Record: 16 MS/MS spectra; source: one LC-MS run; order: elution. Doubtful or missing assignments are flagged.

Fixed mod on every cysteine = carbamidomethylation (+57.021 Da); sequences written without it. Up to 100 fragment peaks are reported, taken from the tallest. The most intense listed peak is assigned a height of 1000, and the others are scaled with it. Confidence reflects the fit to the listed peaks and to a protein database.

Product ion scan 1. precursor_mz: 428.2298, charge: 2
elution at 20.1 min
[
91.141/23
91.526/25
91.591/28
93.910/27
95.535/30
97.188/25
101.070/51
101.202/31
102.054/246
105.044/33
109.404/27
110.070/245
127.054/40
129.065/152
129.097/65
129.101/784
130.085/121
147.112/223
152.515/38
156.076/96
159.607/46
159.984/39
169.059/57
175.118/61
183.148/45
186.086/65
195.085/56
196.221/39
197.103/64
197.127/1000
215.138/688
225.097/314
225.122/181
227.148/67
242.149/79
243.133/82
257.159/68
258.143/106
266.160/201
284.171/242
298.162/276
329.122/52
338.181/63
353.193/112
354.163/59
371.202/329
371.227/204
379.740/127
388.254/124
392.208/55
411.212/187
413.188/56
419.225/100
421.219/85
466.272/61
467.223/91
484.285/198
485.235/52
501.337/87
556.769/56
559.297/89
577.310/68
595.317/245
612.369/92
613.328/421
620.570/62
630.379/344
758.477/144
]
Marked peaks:
- y1+, 147.112
- y2+, 284.171
- y3+, 371.202
- y4+, 484.285
- y5+, 613.328
- b2+, 243.133
- y1-H2O+, 129.101
- y1-NH3+, 130.085
- y2-H2O+, 266.160
- y3-H2O+, 353.193
- y4-H2O+, 466.272
- y5-H2O+, 595.317
- y5-H2O++, 298.162
- b2-H2O+, 225.122
- b3-H2O+, 354.163
- a1+, 102.054
- a2+, 215.138
- precursor-H2O++, 419.225
- internal LSH, 338.181
- internal ELSH, 467.223
- imm H, 110.070
Match: EIELSHK [strong]
Mods: none
Calculated monoisotopic mass: 854.4498 Da
Share of listed intensity explained: 51%
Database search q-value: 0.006

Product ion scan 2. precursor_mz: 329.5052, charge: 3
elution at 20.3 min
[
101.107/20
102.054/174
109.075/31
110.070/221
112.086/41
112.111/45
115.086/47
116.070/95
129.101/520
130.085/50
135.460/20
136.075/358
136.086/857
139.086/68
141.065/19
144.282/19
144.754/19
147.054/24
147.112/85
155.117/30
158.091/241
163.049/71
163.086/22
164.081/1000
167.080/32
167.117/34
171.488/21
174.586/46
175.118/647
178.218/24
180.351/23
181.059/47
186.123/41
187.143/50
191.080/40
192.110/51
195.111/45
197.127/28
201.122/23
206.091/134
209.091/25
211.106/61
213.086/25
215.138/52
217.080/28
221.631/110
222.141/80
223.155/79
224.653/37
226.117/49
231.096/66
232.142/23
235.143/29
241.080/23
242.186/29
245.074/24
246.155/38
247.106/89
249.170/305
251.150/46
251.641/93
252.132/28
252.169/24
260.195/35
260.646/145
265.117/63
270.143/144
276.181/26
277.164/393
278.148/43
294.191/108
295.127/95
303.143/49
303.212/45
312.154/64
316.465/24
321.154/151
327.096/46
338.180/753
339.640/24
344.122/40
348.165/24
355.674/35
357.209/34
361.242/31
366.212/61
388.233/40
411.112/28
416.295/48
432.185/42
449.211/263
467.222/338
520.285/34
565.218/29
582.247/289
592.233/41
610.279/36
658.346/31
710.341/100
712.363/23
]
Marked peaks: none
Match: no confident match

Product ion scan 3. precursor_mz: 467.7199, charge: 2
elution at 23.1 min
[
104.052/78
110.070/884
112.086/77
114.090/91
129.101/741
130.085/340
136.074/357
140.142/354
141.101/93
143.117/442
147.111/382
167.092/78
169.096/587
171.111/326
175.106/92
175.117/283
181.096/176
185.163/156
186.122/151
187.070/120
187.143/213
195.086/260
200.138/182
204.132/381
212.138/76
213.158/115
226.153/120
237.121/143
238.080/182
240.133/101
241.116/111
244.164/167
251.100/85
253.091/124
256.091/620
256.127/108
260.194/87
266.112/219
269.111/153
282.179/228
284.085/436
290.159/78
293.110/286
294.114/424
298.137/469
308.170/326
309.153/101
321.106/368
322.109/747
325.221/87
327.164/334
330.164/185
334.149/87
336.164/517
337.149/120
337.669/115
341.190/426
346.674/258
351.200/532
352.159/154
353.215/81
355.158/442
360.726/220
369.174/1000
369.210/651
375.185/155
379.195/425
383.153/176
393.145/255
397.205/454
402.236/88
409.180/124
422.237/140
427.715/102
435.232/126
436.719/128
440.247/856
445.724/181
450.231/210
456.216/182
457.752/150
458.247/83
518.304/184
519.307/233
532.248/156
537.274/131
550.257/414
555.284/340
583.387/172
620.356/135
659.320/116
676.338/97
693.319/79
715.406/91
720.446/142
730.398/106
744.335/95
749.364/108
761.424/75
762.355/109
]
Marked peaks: none
Match: no confident match

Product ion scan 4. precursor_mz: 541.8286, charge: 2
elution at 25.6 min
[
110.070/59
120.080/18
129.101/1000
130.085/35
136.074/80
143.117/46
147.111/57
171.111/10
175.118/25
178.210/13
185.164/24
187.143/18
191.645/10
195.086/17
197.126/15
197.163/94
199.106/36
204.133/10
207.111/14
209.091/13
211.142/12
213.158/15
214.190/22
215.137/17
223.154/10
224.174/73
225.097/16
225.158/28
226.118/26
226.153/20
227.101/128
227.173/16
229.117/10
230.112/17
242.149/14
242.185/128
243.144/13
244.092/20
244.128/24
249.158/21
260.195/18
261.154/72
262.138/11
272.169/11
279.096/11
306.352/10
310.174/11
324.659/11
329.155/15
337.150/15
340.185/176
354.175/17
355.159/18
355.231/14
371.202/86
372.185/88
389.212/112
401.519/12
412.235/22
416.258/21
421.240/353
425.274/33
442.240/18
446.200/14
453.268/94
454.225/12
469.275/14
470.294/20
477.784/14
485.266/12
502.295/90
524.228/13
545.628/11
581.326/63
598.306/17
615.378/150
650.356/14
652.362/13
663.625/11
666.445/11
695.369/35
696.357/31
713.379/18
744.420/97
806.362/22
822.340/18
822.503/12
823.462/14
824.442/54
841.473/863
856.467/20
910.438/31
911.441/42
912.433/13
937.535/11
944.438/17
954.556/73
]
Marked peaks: none
Match: unknown

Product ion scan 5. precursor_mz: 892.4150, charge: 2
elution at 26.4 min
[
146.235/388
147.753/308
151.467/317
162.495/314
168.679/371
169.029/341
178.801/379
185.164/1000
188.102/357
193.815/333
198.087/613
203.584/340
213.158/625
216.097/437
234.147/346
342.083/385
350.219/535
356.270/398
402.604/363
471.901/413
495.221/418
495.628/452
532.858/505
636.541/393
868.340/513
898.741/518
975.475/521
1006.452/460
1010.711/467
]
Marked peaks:
- y2+, 234.147
- y4+, 495.221
- b2+, 213.158
- b8+, 975.475
- a2+, 185.164
Match: VINTMWETAKDM(+15.99)NSK [very weak] or VINTM(+15.99)WETAKDMNSK [very weak]
The peaks do not settle the modification site.

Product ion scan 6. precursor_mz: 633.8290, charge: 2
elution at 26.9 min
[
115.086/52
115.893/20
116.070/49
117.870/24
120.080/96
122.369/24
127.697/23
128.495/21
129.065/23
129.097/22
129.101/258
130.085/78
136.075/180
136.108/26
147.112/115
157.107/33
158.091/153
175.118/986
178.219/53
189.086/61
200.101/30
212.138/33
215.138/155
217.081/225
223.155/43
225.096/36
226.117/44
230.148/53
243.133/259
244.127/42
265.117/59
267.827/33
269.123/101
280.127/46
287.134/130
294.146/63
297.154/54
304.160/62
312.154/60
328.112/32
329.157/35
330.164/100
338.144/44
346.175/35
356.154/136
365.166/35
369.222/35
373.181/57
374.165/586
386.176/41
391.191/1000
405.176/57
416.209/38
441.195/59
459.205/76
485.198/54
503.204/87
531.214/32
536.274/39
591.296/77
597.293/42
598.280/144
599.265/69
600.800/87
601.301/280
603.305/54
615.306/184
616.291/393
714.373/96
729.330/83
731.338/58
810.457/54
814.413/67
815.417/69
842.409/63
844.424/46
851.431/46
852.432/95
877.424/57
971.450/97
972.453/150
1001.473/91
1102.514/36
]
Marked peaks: none
Match: unidentified

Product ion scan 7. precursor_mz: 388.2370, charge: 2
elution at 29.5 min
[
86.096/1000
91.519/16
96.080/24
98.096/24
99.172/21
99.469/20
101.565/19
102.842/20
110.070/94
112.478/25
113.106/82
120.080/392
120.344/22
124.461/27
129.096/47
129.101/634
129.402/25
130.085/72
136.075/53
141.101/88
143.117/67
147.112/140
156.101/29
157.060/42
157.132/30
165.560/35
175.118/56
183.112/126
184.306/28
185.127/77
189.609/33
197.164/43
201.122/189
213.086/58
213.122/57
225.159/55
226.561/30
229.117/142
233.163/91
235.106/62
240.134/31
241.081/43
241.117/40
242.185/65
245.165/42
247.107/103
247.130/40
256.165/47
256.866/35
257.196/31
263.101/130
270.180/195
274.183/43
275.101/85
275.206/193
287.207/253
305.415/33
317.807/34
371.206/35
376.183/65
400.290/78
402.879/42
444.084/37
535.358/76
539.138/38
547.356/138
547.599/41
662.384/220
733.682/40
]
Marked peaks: none
Match: no reliable match

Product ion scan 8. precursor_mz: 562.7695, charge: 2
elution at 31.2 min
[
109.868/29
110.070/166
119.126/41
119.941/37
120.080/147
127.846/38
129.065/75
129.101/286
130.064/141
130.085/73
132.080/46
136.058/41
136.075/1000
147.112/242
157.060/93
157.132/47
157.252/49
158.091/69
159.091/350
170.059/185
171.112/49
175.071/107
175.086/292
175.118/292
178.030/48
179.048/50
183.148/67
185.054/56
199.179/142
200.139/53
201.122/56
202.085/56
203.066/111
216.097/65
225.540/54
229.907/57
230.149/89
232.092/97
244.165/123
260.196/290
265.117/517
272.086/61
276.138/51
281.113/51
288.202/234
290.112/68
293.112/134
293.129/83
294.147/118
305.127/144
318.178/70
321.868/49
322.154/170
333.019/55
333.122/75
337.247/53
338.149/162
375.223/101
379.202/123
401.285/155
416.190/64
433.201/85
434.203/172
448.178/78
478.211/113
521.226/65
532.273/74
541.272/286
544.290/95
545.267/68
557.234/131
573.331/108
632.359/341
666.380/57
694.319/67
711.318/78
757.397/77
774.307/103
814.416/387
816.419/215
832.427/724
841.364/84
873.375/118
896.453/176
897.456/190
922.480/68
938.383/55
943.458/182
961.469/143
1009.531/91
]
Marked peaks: none
Match: unidentified

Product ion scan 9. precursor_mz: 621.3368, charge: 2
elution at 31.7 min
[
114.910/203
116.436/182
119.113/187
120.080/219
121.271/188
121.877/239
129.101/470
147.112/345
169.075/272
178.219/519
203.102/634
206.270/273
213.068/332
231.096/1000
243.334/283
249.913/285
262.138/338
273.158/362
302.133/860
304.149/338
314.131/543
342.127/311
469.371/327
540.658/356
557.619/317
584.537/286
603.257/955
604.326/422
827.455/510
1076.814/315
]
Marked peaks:
- y1+, 147.112
- y2+, 262.138
- y8+, 827.455
- b2+, 231.096
- b3+, 302.133
- y1-H2O+, 129.101
- a2+, 203.102
Match: TEAIIAGNPLDK [moderate]

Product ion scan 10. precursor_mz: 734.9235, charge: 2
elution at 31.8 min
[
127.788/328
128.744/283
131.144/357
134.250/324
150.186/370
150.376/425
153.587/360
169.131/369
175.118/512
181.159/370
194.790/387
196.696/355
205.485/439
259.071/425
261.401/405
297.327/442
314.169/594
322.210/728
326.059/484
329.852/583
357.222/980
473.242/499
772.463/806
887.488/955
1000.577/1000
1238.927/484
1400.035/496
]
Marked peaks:
- y1+, 175.118
- y6+, 772.463
- y7+, 887.488
- y8+, 1000.577
Match: LNQLIDNLEIKR [strong]
Mods: none
Calculated monoisotopic mass: 1467.8409 Da
Share of listed intensity explained: 24%
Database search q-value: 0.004

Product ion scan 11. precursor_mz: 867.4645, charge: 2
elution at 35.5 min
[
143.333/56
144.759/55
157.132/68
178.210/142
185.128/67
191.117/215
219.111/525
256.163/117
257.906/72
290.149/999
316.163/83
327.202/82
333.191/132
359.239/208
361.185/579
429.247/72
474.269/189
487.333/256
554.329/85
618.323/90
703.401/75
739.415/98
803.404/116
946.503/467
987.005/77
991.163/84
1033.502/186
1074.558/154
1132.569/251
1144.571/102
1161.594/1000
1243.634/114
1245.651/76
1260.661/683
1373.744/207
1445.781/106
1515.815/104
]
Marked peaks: none
Match: no confident match

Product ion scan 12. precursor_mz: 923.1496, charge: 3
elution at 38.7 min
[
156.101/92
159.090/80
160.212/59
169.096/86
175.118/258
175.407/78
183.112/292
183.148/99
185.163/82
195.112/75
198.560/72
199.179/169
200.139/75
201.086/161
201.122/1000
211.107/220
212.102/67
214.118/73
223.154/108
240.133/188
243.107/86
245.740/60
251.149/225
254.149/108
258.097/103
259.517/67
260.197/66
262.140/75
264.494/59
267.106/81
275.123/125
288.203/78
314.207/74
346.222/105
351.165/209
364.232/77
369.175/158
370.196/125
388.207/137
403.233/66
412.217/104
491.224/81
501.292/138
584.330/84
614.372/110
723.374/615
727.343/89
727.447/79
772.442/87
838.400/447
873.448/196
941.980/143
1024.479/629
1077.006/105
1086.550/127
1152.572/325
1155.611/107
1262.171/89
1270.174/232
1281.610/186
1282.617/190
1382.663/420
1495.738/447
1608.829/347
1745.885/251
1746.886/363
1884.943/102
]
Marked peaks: none
Match: no reliable match

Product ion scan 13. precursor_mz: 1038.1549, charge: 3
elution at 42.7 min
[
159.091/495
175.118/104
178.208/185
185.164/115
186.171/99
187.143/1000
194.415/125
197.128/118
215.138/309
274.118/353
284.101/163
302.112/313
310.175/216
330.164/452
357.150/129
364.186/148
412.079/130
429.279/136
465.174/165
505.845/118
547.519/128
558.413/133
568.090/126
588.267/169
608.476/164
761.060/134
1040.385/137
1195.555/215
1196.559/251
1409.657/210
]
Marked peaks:
- y2+, 310.175
- y4+, 588.267
- y10+, 1195.555
- b2+, 215.138
- b3+, 330.164
- b2-H2O+, 197.128
- a2+, 187.143
- internal DW-CO, 274.118
- internal DW, 302.112
- internal NNQ, 357.150
- internal DWY, 465.174
- imm W, 159.091
- y10+ M+1, 1196.559
Match: TIDWYLNNQEWLQNVTSGAYKDYYK [weak]

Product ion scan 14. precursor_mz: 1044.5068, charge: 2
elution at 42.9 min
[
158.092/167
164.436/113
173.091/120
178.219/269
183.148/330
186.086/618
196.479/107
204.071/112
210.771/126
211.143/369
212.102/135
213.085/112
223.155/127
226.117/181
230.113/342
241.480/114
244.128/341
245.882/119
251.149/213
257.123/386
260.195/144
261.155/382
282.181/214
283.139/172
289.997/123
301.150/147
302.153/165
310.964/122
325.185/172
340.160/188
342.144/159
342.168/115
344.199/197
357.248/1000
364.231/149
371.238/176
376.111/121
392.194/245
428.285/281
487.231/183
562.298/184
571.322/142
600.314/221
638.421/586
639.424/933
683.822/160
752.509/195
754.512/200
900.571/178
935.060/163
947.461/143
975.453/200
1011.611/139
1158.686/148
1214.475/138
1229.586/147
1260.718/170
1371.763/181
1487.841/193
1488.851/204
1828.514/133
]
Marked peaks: none
Match: unassigned

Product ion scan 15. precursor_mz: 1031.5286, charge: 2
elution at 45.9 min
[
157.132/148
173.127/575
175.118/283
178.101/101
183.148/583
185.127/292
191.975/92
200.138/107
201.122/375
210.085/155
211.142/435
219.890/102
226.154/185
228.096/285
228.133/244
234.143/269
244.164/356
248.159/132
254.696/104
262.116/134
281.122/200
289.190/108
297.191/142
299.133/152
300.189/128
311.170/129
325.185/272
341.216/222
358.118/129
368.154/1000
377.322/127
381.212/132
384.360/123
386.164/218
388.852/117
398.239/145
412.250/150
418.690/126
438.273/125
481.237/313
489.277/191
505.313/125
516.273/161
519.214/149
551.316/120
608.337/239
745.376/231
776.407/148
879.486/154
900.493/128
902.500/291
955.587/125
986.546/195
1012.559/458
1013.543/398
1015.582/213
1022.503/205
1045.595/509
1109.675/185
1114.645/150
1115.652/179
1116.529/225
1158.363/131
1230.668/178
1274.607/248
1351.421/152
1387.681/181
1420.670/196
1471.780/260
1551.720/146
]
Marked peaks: none
Match: unknown

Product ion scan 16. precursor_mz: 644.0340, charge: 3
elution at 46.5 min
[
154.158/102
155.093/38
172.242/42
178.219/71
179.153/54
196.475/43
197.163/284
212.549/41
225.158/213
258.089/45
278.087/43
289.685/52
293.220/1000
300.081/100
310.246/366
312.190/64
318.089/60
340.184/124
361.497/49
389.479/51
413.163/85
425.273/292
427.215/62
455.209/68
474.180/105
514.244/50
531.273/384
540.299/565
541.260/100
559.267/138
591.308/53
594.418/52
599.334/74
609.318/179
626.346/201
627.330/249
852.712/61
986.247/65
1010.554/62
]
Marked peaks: none
Match: no confident match

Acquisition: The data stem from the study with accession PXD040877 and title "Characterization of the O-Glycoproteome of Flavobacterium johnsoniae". Organism of origin: Flavobacterium johnsoniae UW101. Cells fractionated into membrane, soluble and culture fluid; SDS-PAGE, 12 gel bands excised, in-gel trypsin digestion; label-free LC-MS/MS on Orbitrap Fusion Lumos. Digestion enzyme: trypsin. The instrument used was Orbitrap Fusion Lumos.